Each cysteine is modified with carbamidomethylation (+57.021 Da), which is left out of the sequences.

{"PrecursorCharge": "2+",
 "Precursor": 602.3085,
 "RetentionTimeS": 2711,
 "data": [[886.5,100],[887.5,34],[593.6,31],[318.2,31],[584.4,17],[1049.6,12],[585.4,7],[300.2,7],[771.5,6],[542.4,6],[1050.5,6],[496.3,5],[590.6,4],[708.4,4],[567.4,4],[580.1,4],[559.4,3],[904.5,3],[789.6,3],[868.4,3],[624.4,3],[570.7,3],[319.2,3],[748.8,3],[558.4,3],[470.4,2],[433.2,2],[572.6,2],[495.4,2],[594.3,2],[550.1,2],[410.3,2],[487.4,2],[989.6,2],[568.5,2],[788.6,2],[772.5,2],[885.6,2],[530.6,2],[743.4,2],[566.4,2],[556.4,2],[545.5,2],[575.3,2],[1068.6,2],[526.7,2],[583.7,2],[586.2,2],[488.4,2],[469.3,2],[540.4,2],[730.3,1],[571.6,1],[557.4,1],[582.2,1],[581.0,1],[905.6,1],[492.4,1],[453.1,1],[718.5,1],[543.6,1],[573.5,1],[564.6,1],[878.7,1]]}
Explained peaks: y2 at 318.2, y3 at 433.2, y6 at 708.4, b4 at 496.3, b5 at 567.4, b6 at 624.4, b7 at 771.5, b8 at 886.5, b9 at 1049.6, y2-H2O at 300.2, y7-H2O++ at 410.3, b8-H2O at 868.4, precursor-H2O++ at 593.6, b7 isotope at 772.5, b8 isotope at 887.5, b9 isotope at 1050.5
Interpretation: R[Label:13C(6)15N(4)]ISEAGFDYK[Label:13C(6)15N(2)]
Match probability: 0.99
Other possibilities: none in contention
Elemental formula: C41[13C]12H80N8[15N]6O17
Calculated mass: 1202.6051 Da
Protein match: Uncharacterized protein (NWMN_1635, A0A0H3KDC8)
Position in protein: 75-84
Precursor neutral mass: 1202.602 Da
Order not shown by the fragments: R1-E4

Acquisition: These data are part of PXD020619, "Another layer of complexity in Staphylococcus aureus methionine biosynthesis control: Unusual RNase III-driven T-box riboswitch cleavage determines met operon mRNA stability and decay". The specimen is from Staphylococcus aureus subsp. aureus str. Newman. Digestion was done with trypsin. Fragmented by CID. Fragment masses are of low resolution, good to about 0.5 m/z.